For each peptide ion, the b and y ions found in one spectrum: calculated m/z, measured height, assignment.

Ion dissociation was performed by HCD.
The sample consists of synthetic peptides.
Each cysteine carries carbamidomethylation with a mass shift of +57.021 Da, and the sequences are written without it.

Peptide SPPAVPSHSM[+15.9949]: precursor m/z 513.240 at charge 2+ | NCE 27
166.053  1 (y1)
185.092  46 (b2)
253.085  3 (y2)
282.145  5 (b3)
353.182  9 (b4)
390.144  3 (y3)
421.197  32 (y8++)
452.250  14 (b5)
469.724  43 (y9++)
574.229  49 (y5)
673.297  10 (y6)
744.334  10 (y7)
841.387  100 (y8)

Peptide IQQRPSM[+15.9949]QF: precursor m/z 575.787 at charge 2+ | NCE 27
166.086  10 (y1)
242.150  56 (b2)
294.145  14 (y2)
370.208  7 (b3)
429.219  11 (b7++)
441.180  5 (y3)
455.216  2 (y7++)
493.248  43 (b8++)
519.245  19 (y8++)
526.310  47 (b4)
528.212  1 (y4)
623.362  2 (b5)
625.265  30 (y5)
710.394  9 (b6)
781.366  22 (y6)
857.430  48 (b7)
909.425  100 (y7)
985.488  9 (b8)
1037.483  15 (y8)

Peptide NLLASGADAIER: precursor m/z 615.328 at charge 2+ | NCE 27
175.119  5 (y1)
228.134  78 (b2)
304.162  4 (y2)
341.218  78 (b3)
409.704  2 (y8++)
412.255  14 (b4)
417.246  2 (y3)
488.283  11 (y4)
499.287  3 (b5)
501.764  5 (y10++)
558.306  2 (y11++)
603.310  8 (y5)
674.347  7 (y6)
731.368  30 (y7)
818.400  68 (y8)
889.437  100 (y9)
1002.521  57 (y10)

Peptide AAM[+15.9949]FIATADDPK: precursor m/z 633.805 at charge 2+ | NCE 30
143.081  9 (b2)
147.113  5 (y1)
244.166  100 (y2)
290.117  58 (b3)
359.193  6 (y3)
437.185  29 (b4)
474.219  4 (y4)
545.257  11 (y5)
550.269  10 (b5)
562.768  7 (y10++)
598.287  1 (y11++)
621.307  3 (b6)
646.304  25 (y6)
717.341  79 (y7)
830.425  35 (y8)
977.494  32 (y9)
1124.529  3 (y10)

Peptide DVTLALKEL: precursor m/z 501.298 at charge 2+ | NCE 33
132.102  24 (y1)
215.103  100 (b2)
261.145  6 (y2)
287.184  6 (y5++)
316.150  54 (b3)
343.726  5 (y6++)
371.229  11 (b7++)
389.239  67 (y3)
394.250  3 (y7++)
429.234  7 (b4)
435.750  1 (b8++)
500.271  10 (b5)
502.324  26 (y4)
573.361  55 (y5)
613.356  2 (b6)
686.445  17 (y6)
787.492  29 (y7)
870.493  6 (b8)

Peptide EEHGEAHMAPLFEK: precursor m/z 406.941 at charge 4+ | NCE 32
147.113  68 (y1)
276.155  36 (y2)
317.184  5 (y5++)
395.659  81 (b7++)
396.151  27 (b3)
423.224  100 (y3)
453.173  18 (b4)
461.180  43 (b8++)
496.698  53 (b9++)
536.308  12 (y4)
545.225  8 (b10++)
582.215  5 (b5)
601.767  4 (b11++)
633.361  19 (y5)
653.253  14 (b6)
790.311  22 (b7)
992.389  5 (b9)

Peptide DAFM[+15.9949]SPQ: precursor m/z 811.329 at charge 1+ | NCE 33
147.076  13 (y1)
187.071  4 (b2)
244.129  100 (y2)
331.161  25 (y3)
334.140  26 (b3)
478.197  2 (y4)
481.175  11 (b4)
568.207  3 (b5)

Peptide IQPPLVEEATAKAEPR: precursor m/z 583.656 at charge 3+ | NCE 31
242.150  13 (b2)
272.172  15 (y2)
472.251  4 (y4)
551.280  3 (y10++)
600.346  2 (y5)
600.815  5 (y11++)
657.357  4 (y12++)
671.383  2 (y6)
705.883  21 (y13++)
754.409  100 (y14++)
772.431  3 (y7)
843.468  3 (y8)
972.511  3 (y9)
1101.553  5 (y10)
1200.622  3 (y11)
1313.706  1 (y12)

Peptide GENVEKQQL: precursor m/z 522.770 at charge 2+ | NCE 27
132.102  20 (y1)
187.071  65 (b2)
260.160  12 (y2)
301.114  70 (b3)
329.164  1 (b6++)
372.716  2 (y6++)
388.219  9 (y3)
393.193  16 (b7++)
400.183  25 (b4)
429.738  9 (y7++)
457.222  12 (b8++)
516.314  31 (y4)
529.225  10 (b5)
645.357  100 (y5)
657.320  6 (b6)
744.425  27 (y6)
785.379  29 (b7)
858.468  33 (y7)
913.437  15 (b8)

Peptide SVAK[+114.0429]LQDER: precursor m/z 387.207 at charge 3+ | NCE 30
175.119  16 (y1)
187.108  27 (b2)
250.645  1 (b4++)
258.145  3 (b3)
304.162  63 (y2)
419.188  32 (y3)
451.738  10 (y6++)
487.257  9 (y7++)
500.283  1 (b4)
547.247  47 (y4)
660.331  100 (y5)
902.469  2 (y6)

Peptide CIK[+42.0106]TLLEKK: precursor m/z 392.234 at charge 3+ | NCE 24
138.108  3 (y2++)
147.113  21 (y1)
259.171  25 (y4++)
273.141  7 (b4++)
274.122  11 (b2)
275.208  32 (y2)
366.237  15 (y6++)
404.250  49 (y3)
444.228  25 (b3)
451.289  100 (y7++)
507.832  23 (y8++)
517.334  92 (y4)
545.275  55 (b4)
630.419  22 (y5)
658.359  6 (b5)
731.466  7 (y6)

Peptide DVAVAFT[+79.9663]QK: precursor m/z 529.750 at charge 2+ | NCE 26
147.113  4 (y1)
215.103  65 (b2)
275.171  5 (y2)
286.140  68 (b3)
385.208  13 (b4)
387.183  2 (y6++)
456.185  6 (y3)
456.245  4 (b5)
472.236  7 (y8++)
603.254  12 (y4)
674.291  79 (y5)
773.359  46 (y6)
784.328  3 (b7)
844.396  100 (y7)